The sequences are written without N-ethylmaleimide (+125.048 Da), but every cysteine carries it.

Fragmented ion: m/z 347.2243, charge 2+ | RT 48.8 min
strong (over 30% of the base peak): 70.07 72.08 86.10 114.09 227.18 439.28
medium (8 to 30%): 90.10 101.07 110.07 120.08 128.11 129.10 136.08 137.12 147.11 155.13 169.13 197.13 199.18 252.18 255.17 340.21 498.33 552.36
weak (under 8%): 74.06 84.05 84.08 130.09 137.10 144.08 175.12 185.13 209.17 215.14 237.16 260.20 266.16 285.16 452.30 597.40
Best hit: unknown
Measured neutral mass: 692.434 Da

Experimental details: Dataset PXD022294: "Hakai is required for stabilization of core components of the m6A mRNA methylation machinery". Source organism: Drosophila melanogaster. The protease here was trypsin. Fragmentation by HCD; spectra measured on Q Exactive Plus.